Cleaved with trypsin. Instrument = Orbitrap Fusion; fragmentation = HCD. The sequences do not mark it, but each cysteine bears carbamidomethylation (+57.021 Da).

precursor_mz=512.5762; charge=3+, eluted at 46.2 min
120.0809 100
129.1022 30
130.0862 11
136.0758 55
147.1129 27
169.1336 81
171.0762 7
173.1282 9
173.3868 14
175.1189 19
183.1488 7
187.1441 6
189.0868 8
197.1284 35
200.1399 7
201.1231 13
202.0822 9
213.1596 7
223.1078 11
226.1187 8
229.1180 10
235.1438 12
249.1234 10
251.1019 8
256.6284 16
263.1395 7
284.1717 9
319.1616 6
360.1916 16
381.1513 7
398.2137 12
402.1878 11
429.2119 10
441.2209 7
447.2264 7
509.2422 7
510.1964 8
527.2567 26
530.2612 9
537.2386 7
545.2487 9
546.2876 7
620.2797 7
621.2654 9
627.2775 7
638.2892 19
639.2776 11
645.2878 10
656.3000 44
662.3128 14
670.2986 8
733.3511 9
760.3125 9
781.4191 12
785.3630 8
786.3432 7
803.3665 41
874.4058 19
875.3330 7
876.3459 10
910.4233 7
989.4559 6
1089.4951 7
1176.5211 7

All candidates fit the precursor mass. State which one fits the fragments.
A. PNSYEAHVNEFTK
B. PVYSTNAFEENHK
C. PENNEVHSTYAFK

Option B, PVYSTNAFEENHK. Matched ions (b and y): 1 for A, 17 for B and 1 for C.

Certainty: 99%
Peak identities: 147.1129 [y1]; 284.1717 [y2]; 398.2137 [y3]; 527.2567 [y4]; 656.3000 [y5]; 803.3665 [y6]; 402.1878 [y6²⁺]; 874.4058 [y7]; 1089.4951 [y9]; 545.2487 [y9²⁺]; 1176.5211 [y10]; 670.2986 [y11²⁺]; 197.1284 [b2]; 360.1916 [b3]; 447.2264 [b4]; 662.3128 [b6]; 733.3511 [b7]; 129.1022 [y1-H2O]; 130.0862 [y1-NH3]; 509.2422 [y4-H2O]; 638.2892 [y5-H2O]; 639.2776 [y5-NH3]; 785.3630 [y6-H2O]; 786.3432 [y6-NH3]; 429.2119 [b4-H2O]; 530.2612 [b5-H2O]; 645.2878 [b6-NH3]; 169.1336 [a2]; 171.0762 [ST-H2O internal]; 189.0868 [ST internal]; 223.1078 [YS-CO internal]; 235.1438 [VY-CO internal]; 251.1019 [YS internal]; 263.1395 [VY internal]; 381.1513 [ENH internal]; 510.1964 [EENH internal]; 120.0809 [Imm-F]; 136.0758 [Imm-Y]